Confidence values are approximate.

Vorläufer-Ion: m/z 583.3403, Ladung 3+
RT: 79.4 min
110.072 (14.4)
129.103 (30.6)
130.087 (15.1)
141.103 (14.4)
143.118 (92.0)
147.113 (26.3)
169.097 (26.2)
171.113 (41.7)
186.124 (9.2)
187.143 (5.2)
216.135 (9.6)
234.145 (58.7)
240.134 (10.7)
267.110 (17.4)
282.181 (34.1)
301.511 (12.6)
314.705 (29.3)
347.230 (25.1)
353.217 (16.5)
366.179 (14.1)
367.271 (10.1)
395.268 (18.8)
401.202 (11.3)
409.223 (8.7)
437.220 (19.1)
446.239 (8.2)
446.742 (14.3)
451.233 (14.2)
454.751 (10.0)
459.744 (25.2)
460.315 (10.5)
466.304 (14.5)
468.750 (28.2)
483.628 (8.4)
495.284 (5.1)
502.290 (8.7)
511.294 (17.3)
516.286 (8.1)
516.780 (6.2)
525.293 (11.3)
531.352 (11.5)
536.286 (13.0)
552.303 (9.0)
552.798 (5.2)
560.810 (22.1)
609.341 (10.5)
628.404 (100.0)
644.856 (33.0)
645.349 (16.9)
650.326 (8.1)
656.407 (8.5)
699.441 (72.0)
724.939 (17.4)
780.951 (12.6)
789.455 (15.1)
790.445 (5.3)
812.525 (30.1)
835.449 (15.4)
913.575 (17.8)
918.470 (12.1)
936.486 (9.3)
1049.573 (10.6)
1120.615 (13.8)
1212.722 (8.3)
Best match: AVEHVNK[+57.0215]TIAPALISK
Confidence in the match: probable
Calculated mass: 1746.9992 Da | Precursor mass error: -0.1 ppm | Share of listed intensity explained: 86% | Bond coverage: 14 of 15 | Stretches of unproven order: A1-V2
Ion assignments: imm. H at 110.072 | y1-H2O at 129.103 | y1-NH3 at 130.087 | internal-AP-CO at 141.103 | a2 at 143.118 | y1 at 147.113 | internal-AP at 169.097 | b2 at 171.113 | y2-H2O at 216.135 | y2 at 234.145 | internal-APA at 240.134 | internal-EH at 267.110 | internal-IAP at 282.181 | y6^2 at 314.705 | y3 at 347.230 | internal-IAPA at 353.217 | internal-VEH at 366.179 | internal-PALI at 395.268 | b7-H2O^2 at 409.223 | b4 at 437.220 | b8-H2O^2 at 459.744 | y4 at 460.315 | b8^2 at 468.750 | y13^3 at 483.628 | b9-H2O^2 at 516.286 | b9-NH3^2 at 516.780 | b9^2 at 525.293 | y5 at 531.352 | b5 at 536.286 | b10-NH3^2 at 552.303 | b10^2 at 560.810 | b11^2 at 609.341 | y6 at 628.404 | b12^2 at 644.856 | b6 at 650.326 | y12^2 at 656.407 | y7 at 699.441 | y13^2 at 724.939 | y14-NH3^2 at 780.951 | y14^2 at 789.455 | y8 at 812.525 | b7 at 835.449 | y9 at 913.575 | b8-H2O at 918.470 | b8 at 936.486 | b9 at 1049.573 | b10 at 1120.615 | y11 at 1212.722

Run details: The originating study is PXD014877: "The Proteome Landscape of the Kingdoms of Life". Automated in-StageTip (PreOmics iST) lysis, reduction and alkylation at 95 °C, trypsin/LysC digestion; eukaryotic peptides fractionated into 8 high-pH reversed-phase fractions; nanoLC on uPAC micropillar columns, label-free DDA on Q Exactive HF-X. The protease used was trypsin. Fragment ions were generated by HCD.